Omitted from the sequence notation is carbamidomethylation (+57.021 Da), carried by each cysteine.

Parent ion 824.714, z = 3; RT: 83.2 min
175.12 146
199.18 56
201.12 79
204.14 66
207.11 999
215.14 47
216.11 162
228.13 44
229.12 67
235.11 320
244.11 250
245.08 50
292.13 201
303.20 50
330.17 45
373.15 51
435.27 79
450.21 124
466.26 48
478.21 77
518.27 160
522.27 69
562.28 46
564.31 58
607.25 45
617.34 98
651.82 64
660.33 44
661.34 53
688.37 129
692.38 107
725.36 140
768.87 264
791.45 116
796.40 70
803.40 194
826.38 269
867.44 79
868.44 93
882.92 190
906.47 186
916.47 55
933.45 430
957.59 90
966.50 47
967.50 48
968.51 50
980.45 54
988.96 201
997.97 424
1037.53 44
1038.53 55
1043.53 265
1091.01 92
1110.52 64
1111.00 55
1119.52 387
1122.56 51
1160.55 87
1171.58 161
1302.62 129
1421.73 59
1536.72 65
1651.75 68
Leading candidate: SFGWETLDSFMQHDVQEFLR, 99%
Elemental formula: C112H158N28O34S
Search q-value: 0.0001
Source protein: Ubiquitin carboxyl-terminal hydrolase 7 (PSYICH_LOCUS1985, A0A9P0CJ07)
Protein's organism: Psylliodes chrysocephalus
Ions assigned: {"a2": 207.11, "y15++": 933.45, "y16++": 997.97, "y18++": 1119.52, "b2": 235.11, "y13++": 826.38, "y8": 1043.53, "y12++": 768.87, "int(GW)": 244.11, "y16-H2O++": 988.96, "b3": 292.13, "y14++": 882.92, "y7": 906.47, "int(GW-CO)": 216.11, "y9": 1171.58, "y1": 175.12, "y11++": 725.36, "y10": 1302.62, "a4": 450.21, "y6": 791.45, "y5": 692.38, "y17++": 1091.01, "y3": 435.27, "int(LD-CO)": 201.12, "b4": 478.21, "y8++": 522.27, "y13": 1651.75, "int(LD)": 229.12, "y12": 1536.72, "y18-H2O++": 1110.52, "y10++": 651.82, "y4": 564.31, "y18-NH3++": 1111.00, "int(GWE)": 373.15, "int(TL)": 215.14, "b5": 607.25, "int(VQ)": 228.13}

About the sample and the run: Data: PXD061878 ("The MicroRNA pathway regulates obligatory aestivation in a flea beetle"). The sample was taken from Psylliodes chrysocephalus. Conditions of this sample: material: whole body, adult females (pool of 4). Proteolysis was carried out with trypsin. Spectra were recorded on Q Exactive using HCD fragmentation.